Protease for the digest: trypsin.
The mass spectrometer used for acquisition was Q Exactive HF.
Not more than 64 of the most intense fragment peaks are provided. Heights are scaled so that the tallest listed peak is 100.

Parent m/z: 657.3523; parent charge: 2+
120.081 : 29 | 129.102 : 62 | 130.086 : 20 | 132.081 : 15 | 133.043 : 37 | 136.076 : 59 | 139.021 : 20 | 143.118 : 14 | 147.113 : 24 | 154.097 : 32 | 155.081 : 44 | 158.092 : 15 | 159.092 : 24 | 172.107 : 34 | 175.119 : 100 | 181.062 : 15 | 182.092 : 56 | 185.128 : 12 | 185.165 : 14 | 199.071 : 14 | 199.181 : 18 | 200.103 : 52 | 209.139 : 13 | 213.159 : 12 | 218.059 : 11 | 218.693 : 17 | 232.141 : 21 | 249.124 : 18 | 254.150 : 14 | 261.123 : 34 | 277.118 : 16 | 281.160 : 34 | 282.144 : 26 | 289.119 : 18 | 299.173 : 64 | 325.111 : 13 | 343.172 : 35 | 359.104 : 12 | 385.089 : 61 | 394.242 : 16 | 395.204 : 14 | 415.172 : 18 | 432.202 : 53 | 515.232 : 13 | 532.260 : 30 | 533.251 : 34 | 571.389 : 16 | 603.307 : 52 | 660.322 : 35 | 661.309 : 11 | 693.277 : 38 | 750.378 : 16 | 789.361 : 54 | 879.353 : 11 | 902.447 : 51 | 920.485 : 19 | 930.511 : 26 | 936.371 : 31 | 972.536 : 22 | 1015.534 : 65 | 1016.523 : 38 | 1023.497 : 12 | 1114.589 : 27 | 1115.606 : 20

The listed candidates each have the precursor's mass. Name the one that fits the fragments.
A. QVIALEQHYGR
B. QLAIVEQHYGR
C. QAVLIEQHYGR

Option C: QAVLIEQHYGR. The matched b and y ions number 7 for A, 6 for B and 11 for C.

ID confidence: confident
Peak labels: immonium Y (136.08); y1-NH3 (158.09); a2 (172.11); y1 (175.12); b2-H2O (182.09); internal-VL-CO (185.17); b2 (200.10); internal-VL (213.16); y2 (232.14); b3-H2O (281.16); b3-NH3 (282.14); b3 (299.17); b4-H2O (394.24); y3 (395.20); y4-NH3 (515.23); y4 (532.26); y5 (660.32); y6 (789.36); y7 (902.45); y8 (1015.53); y9 (1114.59)